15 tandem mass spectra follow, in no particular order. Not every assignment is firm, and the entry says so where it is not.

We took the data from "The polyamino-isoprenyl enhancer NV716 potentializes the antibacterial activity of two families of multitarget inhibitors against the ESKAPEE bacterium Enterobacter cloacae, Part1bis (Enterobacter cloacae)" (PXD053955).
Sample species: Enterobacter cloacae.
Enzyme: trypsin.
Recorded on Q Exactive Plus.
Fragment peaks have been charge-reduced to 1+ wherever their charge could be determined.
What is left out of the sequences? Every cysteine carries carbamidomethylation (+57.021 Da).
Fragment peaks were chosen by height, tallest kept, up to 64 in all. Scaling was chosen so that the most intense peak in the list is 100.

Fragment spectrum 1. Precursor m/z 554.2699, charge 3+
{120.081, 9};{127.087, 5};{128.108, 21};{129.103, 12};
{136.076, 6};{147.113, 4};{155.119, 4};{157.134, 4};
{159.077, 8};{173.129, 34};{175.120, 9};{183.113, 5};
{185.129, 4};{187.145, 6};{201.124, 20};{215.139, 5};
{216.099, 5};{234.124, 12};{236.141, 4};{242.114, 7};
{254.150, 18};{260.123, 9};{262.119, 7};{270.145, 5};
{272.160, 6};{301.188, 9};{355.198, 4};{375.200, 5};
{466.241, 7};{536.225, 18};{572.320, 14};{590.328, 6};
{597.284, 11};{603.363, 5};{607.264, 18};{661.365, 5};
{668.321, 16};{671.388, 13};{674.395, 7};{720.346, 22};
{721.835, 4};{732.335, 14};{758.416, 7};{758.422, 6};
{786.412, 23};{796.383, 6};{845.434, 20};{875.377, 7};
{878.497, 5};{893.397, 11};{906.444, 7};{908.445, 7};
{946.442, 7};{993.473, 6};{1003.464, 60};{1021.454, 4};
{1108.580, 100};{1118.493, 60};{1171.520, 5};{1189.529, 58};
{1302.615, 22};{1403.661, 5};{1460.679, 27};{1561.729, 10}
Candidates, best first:
1) VTGTLADGCDVS(fo)RPGK | fairly high
Mods: formylation on S12 | Formula: C67H113N21O26S | Bond coverage: 13 of 15 | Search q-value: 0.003
Fragment matches:
129.103 y1-H2O
147.113 y1
157.134 internal LA-CO
159.077 internal TG
173.129 a2
183.113 b2-H2O
185.129 internal LA
187.145 internal TL-CO
201.124 b2
215.139 internal TL
242.114 internal TGT-H2O
254.150 internal GTL-H2O
260.123 internal TGT
272.160 internal GTL
301.188 y3
572.320 y5
671.388 y6
721.835 y14-H2O++
786.412 y7
946.442 y8
1003.464 y9
1118.493 y10
1171.520 y11-H2O
1189.529 y11
1302.615 y12
1403.661 y13
1460.679 y14
1561.729 y15

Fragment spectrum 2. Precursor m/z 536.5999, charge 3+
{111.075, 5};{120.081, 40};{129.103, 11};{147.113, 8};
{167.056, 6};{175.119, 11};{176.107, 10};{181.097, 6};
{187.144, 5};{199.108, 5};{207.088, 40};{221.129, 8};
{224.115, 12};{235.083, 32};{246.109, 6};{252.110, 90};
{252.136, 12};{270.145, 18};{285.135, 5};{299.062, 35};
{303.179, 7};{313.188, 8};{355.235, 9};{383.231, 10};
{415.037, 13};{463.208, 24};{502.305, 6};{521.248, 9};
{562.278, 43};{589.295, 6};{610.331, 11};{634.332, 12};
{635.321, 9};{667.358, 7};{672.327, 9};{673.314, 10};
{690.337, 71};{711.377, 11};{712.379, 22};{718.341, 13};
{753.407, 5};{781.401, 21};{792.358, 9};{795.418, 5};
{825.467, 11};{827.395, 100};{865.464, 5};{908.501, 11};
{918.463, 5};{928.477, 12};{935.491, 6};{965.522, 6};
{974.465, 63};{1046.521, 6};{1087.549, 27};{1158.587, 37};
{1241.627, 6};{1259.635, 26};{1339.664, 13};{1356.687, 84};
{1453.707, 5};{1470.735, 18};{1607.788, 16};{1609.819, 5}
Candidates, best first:
1) HNPTALFHQVCGAR | high
Mods: only the fixed ones | Formula: C69H106N24O19S | Bond coverage: 12 of 13 | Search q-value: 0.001
Fragment matches:
120.081 imm(F)
175.119 y1
181.097 internal PT-H2O
199.108 internal PT
224.115 a2
235.083 b2-NH3
252.110 b2
252.136 internal PTA-H2O
270.145 internal PTA
285.135 internal FH
303.179 y3
383.231 internal PTAL
463.208 y4
521.248 b5
562.278 y5
634.332 b6
667.358 internal PTALFH
673.314 y6-NH3
690.337 y6
753.407 a7
781.401 b7
827.395 y7
918.463 b8
974.465 y8
1046.521 b9
1087.549 y9
1158.587 y10
1241.627 y11-H2O
1259.635 y11
1339.664 y12-NH3
1356.687 y12
1453.707 y13-NH3
1470.735 y13
1607.788 precursor

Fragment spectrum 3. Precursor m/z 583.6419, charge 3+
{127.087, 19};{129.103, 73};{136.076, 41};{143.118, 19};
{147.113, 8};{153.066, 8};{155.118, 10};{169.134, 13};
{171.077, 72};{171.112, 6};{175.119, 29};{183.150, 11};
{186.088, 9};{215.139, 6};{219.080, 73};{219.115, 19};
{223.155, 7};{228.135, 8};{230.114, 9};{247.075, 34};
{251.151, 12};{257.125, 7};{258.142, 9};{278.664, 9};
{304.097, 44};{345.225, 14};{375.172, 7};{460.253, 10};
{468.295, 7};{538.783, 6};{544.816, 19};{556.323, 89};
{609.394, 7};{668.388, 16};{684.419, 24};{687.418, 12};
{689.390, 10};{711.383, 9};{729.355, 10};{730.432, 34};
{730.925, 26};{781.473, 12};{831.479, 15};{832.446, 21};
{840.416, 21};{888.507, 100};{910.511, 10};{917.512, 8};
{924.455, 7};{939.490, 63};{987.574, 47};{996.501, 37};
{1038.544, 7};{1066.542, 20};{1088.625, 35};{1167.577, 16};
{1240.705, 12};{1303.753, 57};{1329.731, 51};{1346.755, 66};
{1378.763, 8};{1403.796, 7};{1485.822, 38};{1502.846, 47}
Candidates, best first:
1) DMGVSK(carb)TVGFKPAGGVR | fairly high
Mods: carbamylation on K6 | Formula: C75H125N23O23S | Bond coverage: 10 of 16 | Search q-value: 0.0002
Fragment matches:
175.119 y1
186.088 internal AGG
219.080 a2
247.075 b2
278.664 y6++
304.097 b3
375.172 internal MGVS
544.816 y11++
556.323 y6
684.419 y7
831.479 y8
888.507 y9
987.574 y10
1088.625 y11
1329.731 y13-NH3
1346.755 y13
1485.822 y15-NH3
1502.846 y15

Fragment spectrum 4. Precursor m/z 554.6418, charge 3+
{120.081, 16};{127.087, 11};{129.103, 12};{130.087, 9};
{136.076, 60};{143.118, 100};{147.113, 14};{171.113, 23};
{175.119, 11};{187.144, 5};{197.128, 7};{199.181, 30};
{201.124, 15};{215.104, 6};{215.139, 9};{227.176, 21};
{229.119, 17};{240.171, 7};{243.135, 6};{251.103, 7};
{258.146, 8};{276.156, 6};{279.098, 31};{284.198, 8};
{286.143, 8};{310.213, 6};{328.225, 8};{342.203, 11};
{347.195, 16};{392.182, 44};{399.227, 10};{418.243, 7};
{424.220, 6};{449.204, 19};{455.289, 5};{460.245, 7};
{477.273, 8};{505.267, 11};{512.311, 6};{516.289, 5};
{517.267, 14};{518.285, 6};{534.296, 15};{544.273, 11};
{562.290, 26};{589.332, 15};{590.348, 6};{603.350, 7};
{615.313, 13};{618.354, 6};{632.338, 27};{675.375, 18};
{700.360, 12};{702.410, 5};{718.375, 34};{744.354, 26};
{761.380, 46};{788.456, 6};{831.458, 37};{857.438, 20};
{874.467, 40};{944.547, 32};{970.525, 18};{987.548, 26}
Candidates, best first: unidentified

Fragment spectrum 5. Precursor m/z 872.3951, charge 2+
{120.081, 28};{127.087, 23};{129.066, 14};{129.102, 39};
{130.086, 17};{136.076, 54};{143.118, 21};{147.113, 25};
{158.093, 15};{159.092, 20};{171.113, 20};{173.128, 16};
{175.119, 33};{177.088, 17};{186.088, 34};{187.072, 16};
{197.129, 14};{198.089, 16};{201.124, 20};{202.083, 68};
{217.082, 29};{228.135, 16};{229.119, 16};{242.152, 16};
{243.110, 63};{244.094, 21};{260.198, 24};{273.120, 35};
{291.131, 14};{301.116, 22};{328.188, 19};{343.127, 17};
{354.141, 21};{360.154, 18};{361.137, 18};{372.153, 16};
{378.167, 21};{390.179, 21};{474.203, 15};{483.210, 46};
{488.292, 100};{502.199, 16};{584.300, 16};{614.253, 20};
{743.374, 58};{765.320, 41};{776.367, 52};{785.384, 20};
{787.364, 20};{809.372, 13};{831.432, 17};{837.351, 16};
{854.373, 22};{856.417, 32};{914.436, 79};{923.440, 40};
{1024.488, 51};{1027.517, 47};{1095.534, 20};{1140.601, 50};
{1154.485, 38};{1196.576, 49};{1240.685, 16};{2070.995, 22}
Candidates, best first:
1) GANFETYAGQDIVSNAS | high
Mods: none | Formula: C74H110N20O29 | Bond coverage: 8 of 16 | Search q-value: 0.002
Fragment matches:
120.081 imm(F)
129.066 b2
136.076 imm(Y)
177.088 y2
243.110 b3
273.120 y3-H2O
291.131 y3
301.116 internal GQD
328.188 internal DIV
360.154 y4-H2O
361.137 y4-NH3
372.153 internal AGQD
378.167 y4
390.179 b4
502.199 b5-NH3
765.320 b7-H2O
837.351 b8-NH3
854.373 b8
1154.485 b11

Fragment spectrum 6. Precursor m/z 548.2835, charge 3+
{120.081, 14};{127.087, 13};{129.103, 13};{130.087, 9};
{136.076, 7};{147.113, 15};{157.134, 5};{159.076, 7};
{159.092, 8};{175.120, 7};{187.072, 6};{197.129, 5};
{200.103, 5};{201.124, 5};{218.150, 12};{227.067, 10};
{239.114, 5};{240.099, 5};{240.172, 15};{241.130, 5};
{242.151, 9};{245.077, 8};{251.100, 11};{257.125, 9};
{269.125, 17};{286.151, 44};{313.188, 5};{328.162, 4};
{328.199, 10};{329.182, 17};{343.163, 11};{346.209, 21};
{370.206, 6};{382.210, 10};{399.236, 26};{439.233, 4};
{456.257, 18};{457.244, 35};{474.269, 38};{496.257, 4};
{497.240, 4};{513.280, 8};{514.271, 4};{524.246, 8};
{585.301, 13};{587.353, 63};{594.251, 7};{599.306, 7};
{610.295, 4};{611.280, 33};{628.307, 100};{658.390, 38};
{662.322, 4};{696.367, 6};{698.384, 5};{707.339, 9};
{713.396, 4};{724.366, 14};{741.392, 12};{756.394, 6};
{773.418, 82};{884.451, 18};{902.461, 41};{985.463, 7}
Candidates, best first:
1) NK(carb)LNDLEDALQQAK | low
2) (carb)-NKLNDLEDALQQAK | very low
Protein's organism: Homo sapiens
Fragment matches for the first candidate:
129.103 y1-H2O
130.087 y1-NH3
147.113 y1
159.076 internal DA-CO
187.072 internal DA
200.103 internal QA
201.124 y2-NH3
218.150 y2
227.067 internal ED-H2O
242.151 internal LQ
245.077 internal ED
257.125 internal QQ
269.125 b2-NH3
286.151 b2
313.188 internal ALQ
328.162 internal QQA
328.199 y3-H2O
329.182 y3-NH3
343.163 internal LND
346.209 y3
370.206 internal LQQ
382.210 b3-NH3
399.236 b3
456.257 y4-H2O
457.244 y4-NH3
474.269 y4
496.257 b4-NH3
513.280 b4
585.301 b10++
587.353 y5
610.295 b5-H2O
611.280 b5-NH3
628.307 b5
658.390 y6
713.396 a6
724.366 b6-NH3
741.392 b6
756.394 y7-NH3
773.418 y7
884.451 y8-H2O
902.461 y8
985.463 b8

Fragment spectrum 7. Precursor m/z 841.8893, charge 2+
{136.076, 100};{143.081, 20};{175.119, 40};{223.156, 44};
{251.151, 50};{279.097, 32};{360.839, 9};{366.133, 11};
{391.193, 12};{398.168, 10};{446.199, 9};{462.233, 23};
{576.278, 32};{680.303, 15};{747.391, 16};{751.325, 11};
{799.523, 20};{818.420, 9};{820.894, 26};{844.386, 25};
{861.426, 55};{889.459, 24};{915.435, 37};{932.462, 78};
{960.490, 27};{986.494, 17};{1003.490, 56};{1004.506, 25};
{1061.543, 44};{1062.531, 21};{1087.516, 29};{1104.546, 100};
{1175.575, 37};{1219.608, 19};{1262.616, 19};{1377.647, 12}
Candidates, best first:
1) AAYDSATAANK(carb)NASER | fairly high
Mods: carbamylation on K11 | Formula: C67H107N23O28 | Bond coverage: 13 of 15 | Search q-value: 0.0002 | Protein's organism: Enterobacter cloacae
Fragment matches:
136.076 imm(Y)
143.081 b2
175.119 y1
279.097 internal YD
366.133 internal YDS
391.193 y3
462.233 y4
576.278 y5
680.303 y13-H2O++
747.391 y6
751.325 b8
844.386 y7-NH3
861.426 y7
915.435 y8-NH3
932.462 y8
1003.490 y9
1087.516 y10-NH3
1104.546 y10
1175.575 y11
1262.616 y12
1377.647 y13

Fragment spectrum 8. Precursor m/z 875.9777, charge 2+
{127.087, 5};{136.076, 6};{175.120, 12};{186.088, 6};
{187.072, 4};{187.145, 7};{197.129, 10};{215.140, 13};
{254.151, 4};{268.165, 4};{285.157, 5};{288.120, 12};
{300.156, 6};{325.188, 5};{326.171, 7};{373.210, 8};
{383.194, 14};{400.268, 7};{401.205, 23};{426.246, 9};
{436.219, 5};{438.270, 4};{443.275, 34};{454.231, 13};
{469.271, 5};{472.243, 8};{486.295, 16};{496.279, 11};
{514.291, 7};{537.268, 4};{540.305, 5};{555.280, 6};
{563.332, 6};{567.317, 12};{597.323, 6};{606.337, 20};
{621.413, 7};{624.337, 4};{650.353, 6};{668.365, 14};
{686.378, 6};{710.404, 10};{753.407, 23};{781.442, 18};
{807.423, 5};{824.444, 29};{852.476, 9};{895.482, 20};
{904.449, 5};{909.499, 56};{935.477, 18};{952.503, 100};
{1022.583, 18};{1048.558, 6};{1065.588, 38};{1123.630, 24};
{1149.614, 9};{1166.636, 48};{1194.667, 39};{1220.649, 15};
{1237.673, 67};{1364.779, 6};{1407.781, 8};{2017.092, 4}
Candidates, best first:
1) LTEGIATLGAAFYPK(carb)R | fairly high
Mods: carbamylation on K15 | Formula: C80H127N21O23 | Bond coverage: 13 of 15 | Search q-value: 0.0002
Fragment matches:
136.076 imm(Y)
175.120 y1
187.072 internal EG
187.145 a2
197.129 b2-H2O
215.140 b2
288.120 internal TEG
300.156 internal EGI
326.171 b3-H2O
373.210 a4
383.194 b4-H2O
401.205 b4
426.246 y3-NH3
443.275 y3
486.295 a5
496.279 b5-H2O
514.291 b5
567.317 b6-H2O
606.337 y4
668.365 b7-H2O
686.378 b7
753.407 y5
781.442 b8-H2O
807.423 y6-NH3
824.444 y6
895.482 y7
909.499 b10-H2O
935.477 y8-NH3
952.503 y8
1048.558 y9-NH3
1065.588 y9
1149.614 y10-NH3
1166.636 y10
1220.649 y11-NH3
1237.673 y11
1407.781 y13

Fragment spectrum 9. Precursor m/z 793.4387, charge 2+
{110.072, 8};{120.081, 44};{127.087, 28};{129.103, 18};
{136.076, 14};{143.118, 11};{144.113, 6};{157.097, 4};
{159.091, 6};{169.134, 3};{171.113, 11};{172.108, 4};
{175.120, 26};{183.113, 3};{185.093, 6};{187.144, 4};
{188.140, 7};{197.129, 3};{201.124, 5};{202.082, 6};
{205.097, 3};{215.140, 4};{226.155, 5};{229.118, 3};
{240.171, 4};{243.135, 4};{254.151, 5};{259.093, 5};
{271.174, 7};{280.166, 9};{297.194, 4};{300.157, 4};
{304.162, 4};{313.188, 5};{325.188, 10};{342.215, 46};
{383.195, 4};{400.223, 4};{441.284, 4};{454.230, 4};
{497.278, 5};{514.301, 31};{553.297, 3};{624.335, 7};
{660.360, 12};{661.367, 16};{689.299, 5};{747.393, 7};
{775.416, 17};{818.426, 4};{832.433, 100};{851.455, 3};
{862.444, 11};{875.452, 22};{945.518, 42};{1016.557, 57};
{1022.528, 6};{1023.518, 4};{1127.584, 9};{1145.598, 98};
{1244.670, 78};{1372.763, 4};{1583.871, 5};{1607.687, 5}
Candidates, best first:
1) GIK(carb)VEALGNFPIER | fairly high
Mods: carbamylation on K3 | Formula: C71H116N20O21 | Bond coverage: 11 of 13
Fragment matches:
120.081 imm(F)
143.118 a2
171.113 b2
175.120 y1
201.124 internal VE-CO
215.140 internal IE-CO
229.118 internal VE
243.135 internal IE
300.157 internal VEA
304.162 y2
325.188 b3-NH3
342.215 b3
400.223 y3-NH3
441.284 b4
497.278 y4-NH3
514.301 y4
553.297 b5-NH3
624.335 b6-NH3
661.367 y5
775.416 y6
832.433 y7
945.518 y8
1016.557 y9
1127.584 y10-H2O
1145.598 y10
1244.670 y11

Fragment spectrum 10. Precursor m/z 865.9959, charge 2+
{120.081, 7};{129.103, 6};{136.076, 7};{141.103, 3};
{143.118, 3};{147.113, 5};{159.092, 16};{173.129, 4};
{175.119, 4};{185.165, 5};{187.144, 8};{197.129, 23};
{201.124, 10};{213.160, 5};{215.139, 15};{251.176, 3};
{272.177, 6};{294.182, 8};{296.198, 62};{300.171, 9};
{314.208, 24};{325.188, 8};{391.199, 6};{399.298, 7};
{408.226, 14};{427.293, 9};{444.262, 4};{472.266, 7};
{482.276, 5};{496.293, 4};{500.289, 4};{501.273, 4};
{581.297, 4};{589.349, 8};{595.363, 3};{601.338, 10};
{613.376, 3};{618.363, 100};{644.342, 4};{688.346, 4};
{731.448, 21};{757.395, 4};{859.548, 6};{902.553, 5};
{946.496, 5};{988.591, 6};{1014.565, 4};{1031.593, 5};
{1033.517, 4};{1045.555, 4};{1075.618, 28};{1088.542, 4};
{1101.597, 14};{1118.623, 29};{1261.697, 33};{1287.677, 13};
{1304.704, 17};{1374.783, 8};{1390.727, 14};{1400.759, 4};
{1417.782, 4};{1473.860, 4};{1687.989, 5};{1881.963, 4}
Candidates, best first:
1) WLISLSTLLGLICNK | medium
Fragment matches:
129.103 y1-H2O
147.113 y1
159.092 imm(W)
272.177 a2
300.171 b2
482.276 b4-H2O
500.289 b4
595.363 b5-H2O
613.376 b5
1014.565 y9-NH3
1031.593 y9
1101.597 y10-NH3
1118.623 y10

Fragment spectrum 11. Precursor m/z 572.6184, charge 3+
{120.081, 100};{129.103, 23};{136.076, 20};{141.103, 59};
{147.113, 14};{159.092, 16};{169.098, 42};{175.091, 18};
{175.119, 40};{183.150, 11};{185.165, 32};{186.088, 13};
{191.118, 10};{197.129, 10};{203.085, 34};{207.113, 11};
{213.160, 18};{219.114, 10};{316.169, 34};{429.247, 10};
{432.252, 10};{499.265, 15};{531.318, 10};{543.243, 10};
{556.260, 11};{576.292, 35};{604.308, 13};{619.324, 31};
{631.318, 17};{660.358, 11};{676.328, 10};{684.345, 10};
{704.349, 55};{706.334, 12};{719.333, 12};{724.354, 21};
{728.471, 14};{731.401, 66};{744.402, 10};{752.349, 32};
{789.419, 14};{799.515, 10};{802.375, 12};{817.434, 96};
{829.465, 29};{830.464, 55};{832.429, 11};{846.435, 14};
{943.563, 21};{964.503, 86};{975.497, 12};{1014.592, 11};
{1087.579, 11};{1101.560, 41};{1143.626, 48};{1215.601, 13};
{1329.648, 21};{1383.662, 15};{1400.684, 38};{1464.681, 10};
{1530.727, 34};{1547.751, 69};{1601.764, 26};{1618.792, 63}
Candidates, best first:
1) PAFANNHFLQSQWR | high
Mods: none | Formula: C79H110N24O20 | Bond coverage: 11 of 13 | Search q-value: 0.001 | Protein's organism: Enterobacter cloacae
Fragment matches:
120.081 imm(F)
141.103 a2
159.092 imm(W)
169.098 b2
175.119 y1
186.088 internal AN
191.118 internal AF-CO
219.114 internal AF
316.169 b3
576.292 y4
704.349 y5
724.354 a7
752.349 b7
817.434 y6
964.503 y7
1101.560 y8
1215.601 y9
1329.648 y10
1383.662 y11-NH3
1400.684 y11
1530.727 y12-NH3
1547.751 y12
1601.764 y13-NH3
1618.792 y13

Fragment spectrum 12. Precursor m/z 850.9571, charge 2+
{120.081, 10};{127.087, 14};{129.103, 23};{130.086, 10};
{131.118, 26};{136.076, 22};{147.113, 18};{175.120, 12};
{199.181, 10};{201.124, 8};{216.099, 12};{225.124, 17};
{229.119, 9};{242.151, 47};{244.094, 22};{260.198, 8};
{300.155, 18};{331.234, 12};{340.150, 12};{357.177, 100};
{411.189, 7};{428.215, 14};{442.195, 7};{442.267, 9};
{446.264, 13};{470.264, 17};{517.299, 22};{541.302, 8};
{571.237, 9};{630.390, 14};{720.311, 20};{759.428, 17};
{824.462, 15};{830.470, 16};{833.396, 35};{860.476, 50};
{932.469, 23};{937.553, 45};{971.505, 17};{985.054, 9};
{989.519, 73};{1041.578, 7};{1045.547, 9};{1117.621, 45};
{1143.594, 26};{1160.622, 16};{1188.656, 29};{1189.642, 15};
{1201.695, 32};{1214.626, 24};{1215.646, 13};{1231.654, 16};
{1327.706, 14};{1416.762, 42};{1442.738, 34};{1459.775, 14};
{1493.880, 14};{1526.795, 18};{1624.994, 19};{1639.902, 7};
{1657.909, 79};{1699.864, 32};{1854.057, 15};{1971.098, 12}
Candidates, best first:
1) LQDLAK(carb)ETELADAIK | fairly high
Mods: carbamylation on K6 | Formula: C73H125N19O27 | Bond coverage: 13 of 14 | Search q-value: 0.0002 | Protein's organism: Enterobacter cloacae
Fragment matches:
129.103 y1-H2O
130.086 y1-NH3
147.113 y1
201.124 internal DL-CO
216.099 internal QD-CO
225.124 b2-NH3
229.119 internal DL
242.151 b2
244.094 internal QD
260.198 y2
300.155 internal DLA
331.234 y3
340.150 b3-NH3
357.177 b3
428.215 internal QDLA
442.267 a4
446.264 y4
470.264 b4
517.299 y5
541.302 b5
630.390 y6
759.428 y7
860.476 y8
971.505 y9-H2O
989.519 y9
1143.594 y10-NH3
1160.622 y10
1214.626 y11-NH3
1231.654 y11
1327.706 y12-NH3
1442.738 y13-NH3
1459.775 y13

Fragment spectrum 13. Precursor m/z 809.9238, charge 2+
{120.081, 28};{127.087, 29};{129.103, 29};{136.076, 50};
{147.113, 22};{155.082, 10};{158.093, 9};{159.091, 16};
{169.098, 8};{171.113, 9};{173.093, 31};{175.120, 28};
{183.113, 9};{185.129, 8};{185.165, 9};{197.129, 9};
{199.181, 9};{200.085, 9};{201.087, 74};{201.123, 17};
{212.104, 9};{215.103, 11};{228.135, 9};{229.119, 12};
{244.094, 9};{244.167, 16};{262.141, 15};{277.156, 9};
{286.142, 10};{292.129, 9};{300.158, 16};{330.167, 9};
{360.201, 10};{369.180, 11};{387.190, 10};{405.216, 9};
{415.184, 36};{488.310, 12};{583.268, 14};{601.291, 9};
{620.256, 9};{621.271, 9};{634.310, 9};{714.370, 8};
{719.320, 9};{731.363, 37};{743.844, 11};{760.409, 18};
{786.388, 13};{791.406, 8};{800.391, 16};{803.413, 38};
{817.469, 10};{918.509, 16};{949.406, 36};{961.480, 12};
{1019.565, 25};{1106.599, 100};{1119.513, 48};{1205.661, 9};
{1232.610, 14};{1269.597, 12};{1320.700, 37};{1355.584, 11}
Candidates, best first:
1) AQVDVSTTESLLIDK | fairly high
Mods: none | Formula: C69H119N17O27 | Bond coverage: 9 of 14 | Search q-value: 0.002
Fragment matches:
129.103 y1-H2O
147.113 y1
262.141 y2
330.167 internal ESL
488.310 y4
817.469 y7
918.509 y8
1019.565 y9
1106.599 y10
1205.661 y11
1320.700 y12

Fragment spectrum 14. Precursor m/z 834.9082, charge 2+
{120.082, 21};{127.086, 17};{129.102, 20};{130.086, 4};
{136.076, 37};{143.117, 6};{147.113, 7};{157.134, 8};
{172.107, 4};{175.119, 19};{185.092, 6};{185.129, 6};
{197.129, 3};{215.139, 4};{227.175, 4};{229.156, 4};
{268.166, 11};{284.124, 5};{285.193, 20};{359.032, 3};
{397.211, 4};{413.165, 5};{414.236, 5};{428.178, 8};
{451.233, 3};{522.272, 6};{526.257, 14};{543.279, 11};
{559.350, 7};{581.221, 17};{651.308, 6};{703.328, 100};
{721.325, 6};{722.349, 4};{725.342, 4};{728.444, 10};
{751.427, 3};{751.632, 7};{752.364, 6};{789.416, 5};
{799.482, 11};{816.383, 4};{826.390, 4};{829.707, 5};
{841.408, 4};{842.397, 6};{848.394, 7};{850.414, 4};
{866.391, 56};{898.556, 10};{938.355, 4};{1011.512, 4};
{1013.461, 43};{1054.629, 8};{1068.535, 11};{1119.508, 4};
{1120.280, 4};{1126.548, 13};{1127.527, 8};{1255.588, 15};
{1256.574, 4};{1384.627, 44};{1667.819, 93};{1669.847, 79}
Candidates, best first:
1) IK(carb)EELFYPSNEEK | fairly high
Mods: carbamylation on K2 | Formula: C75H113N17O26 | Bond coverage: 7 of 12 | Protein's organism: Enterobacter cloacae
Fragment matches:
120.082 imm(F)
129.102 y1-H2O
130.086 y1-NH3
136.076 imm(Y)
147.113 y1
185.092 internal PS
268.166 b2-NH3
285.193 b2
397.211 b3-NH3
414.236 b3
428.178 internal PSNE
526.257 b4-NH3
543.279 b4
703.328 y6
866.391 y7
1013.461 y8
1126.548 y9
1255.588 y10
1384.627 y11

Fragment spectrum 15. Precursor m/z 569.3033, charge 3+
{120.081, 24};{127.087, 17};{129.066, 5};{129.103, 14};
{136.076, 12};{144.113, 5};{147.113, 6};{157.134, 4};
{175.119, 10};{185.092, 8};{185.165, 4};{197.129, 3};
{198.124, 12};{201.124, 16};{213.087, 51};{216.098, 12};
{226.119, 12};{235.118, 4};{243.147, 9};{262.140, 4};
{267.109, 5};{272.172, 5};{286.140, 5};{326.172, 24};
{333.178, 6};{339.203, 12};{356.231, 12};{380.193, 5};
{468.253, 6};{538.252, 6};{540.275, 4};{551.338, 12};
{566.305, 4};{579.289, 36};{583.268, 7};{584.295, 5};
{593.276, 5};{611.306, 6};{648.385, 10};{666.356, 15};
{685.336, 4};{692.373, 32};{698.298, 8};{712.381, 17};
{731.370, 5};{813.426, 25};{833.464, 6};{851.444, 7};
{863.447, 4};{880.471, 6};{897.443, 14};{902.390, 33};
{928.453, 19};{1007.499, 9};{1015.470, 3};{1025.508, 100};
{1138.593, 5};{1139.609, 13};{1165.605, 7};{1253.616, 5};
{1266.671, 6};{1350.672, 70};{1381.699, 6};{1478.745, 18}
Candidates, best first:
1) K(carb)AIPDLPDFDTFRK | medium
2) (carb)-KAIPDLPDFDTFRK | very low
Fragment matches for the first candidate:
120.081 imm(F)
129.103 y1-H2O
144.113 a1
147.113 y1
185.092 internal PD-CO
213.087 internal PD
226.119 b2-NH3
243.147 b2
326.172 internal IPD
339.203 b3-NH3
356.231 b3
538.252 internal PDLPD
551.338 y4
666.356 y5
813.426 y6
928.453 y7
1007.499 y8-H2O
1025.508 y8
1138.593 y9
1253.616 y10
1350.672 y11